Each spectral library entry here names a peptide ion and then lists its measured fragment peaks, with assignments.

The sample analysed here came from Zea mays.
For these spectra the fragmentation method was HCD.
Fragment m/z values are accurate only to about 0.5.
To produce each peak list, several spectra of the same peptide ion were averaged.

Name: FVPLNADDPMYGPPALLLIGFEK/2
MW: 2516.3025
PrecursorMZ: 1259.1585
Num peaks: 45
258.2 10 y2-H2O
423.3 13 y3
480.3 65 y4
495.3 5
511.3 57
563.4 5
581.4 6
594.4 11
606.5 7
608.3 10
662.5 23
706.5 37 y6
707.5 13 y6 iso1
712.5 6
718.6 17
719.6 8
778.5 6
819.6 23 y7
820.6 9 y7 iso1
827.5 15
829.6 3
837.5 6
922.7 6
938.6 7 y17^2
940.6 11
1054.6 8
1074.5 12
1075.5 7
1100.7 15 y10
1166.8 12
1167.8 9
1197.8 76 y11
1198.8 50 y11 iso1
1254.8 100 y12
1255.8 57 y12 iso1
1256.8 13
1339.7 4
1417.9 30 y13
1418.9 28 y13 iso1
1548.9 9 y14
1550.0 7 y14 iso1
1646.0 82 y15
1647.0 75 y15 iso1
1648.0 21
1761.0 11 y16
Probability correct: 99%